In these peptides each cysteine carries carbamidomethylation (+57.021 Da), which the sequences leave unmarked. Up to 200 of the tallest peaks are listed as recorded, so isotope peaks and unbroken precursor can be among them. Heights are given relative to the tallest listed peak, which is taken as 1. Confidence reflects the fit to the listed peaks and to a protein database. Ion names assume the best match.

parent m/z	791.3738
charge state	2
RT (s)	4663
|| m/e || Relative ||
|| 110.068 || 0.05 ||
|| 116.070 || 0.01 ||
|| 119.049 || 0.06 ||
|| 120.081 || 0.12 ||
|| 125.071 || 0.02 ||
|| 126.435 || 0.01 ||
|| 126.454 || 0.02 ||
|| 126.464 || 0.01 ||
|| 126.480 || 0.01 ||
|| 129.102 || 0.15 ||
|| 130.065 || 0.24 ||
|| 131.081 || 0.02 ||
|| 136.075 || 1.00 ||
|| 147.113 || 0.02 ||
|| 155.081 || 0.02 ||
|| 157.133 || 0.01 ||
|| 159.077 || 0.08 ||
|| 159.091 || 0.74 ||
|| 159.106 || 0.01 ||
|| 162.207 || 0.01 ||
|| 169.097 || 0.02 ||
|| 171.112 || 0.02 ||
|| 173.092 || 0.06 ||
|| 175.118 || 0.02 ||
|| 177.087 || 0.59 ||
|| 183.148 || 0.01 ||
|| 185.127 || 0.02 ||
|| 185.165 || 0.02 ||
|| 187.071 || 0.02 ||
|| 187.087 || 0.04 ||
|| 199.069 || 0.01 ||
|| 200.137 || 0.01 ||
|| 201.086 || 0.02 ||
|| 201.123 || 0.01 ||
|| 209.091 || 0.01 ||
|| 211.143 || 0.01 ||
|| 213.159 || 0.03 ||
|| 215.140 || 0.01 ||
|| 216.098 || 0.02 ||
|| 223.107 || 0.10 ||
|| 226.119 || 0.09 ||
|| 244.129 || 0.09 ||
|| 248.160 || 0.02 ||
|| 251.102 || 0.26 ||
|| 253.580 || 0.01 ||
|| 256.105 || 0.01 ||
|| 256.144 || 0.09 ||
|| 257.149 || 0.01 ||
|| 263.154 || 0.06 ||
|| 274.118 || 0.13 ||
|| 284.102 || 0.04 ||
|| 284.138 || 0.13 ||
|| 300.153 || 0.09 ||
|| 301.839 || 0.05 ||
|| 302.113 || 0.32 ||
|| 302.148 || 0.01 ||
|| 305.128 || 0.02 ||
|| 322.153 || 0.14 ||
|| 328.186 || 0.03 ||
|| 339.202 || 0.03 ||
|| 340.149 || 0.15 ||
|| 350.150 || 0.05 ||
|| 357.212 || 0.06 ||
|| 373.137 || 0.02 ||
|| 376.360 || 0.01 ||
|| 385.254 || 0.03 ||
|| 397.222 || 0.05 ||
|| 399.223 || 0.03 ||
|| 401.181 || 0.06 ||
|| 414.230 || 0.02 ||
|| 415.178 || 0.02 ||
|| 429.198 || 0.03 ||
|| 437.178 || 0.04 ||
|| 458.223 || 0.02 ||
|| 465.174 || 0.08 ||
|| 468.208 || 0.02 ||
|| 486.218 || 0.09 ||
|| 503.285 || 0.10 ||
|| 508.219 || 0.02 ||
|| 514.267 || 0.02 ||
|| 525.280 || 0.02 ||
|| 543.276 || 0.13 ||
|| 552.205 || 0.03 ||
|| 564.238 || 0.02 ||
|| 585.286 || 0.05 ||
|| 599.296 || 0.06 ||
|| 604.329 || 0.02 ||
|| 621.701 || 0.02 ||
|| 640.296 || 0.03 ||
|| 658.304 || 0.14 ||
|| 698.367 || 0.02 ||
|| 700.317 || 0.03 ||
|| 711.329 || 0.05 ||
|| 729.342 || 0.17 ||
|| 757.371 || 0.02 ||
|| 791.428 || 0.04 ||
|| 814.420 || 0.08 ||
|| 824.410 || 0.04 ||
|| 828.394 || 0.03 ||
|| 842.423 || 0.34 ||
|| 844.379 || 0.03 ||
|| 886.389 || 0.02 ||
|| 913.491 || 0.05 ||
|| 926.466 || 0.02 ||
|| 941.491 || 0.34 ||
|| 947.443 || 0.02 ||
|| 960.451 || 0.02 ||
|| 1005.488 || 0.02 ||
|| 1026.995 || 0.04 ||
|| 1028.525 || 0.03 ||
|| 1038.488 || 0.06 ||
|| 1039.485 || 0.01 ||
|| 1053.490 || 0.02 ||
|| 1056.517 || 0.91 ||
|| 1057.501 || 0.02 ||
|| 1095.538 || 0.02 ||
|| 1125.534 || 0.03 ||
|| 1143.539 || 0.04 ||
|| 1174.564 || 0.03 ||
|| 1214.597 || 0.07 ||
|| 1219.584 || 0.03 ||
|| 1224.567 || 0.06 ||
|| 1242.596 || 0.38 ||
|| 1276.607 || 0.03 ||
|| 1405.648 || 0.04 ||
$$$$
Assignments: 177.087 is y2 +SA, 340.149 is y3 +Y, 244.129 is b2 +DK, 357.212 is b3 +L, 414.230 is b4 +G, 543.276 is b5 +E, 658.304 is b6 +D, 729.342 is b7 +A, 842.423 is b8 +L, 941.491 is b9 +V, 1056.517 is b10 +D, 1242.596 is b11 +W, 1405.648 is b12 +Y, 159.077 is y2-H2O, 508.219 is y4-H2O, 226.119 is b2-H2O, 339.202 is b3-H2O, 640.296 is b6-H2O, 711.329 is b7-H2O, 824.410 is b8-H2O, 913.491 is a9, 1028.525 is a10, 1214.597 is a11, 157.133 is int(AL-CO), 171.112 is int(LG), 185.127 is int(AL), 185.165 is int(LV-CO), 187.071 is int(GE), 213.159 is int(LV), 223.107 is int(YS-CO), 251.102 is int(YS), 274.118 is int(DW-CO), 300.153 is int(LGE), 302.113 is int(DW), 322.153 is int(WY-CO), 328.186 is int(LVD), 350.150 is int(WY), 373.137 is int(GEDA), 399.223 is int(DALV), 401.181 is int(VDW), 415.178 is int(LGED), 429.198 is int(EDAL), 437.178 is int(WYS), 465.174 is int(DWY), 514.267 is int(LVDW), 552.205 is int(DWYS), 136.075 is imm(Y), 159.091 is imm(W)
Putative IDs:
- DKLGEDALVDWYSA (confidence 99%)
Modified residues: none
Chemical formula: C71H104N16O25
Theoretical neutral mass: 1580.7359 Da
Share of listed intensity explained: 72%
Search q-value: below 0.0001
Taxon: Sordaria macrospora
Precursor neutral mass: 1580.733 Da

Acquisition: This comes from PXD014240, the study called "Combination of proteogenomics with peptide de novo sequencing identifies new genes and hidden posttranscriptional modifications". The sample was sourced from Sordaria macrospora. Experimental condition: strain: R19027 (wild type); genotype: wild type; genome: PRJNA391581; material: mycelium; time: 7 days; medium: BMM liquid medium; method: trypsin digestion, pH 8. Cleavage enzyme: trypsin.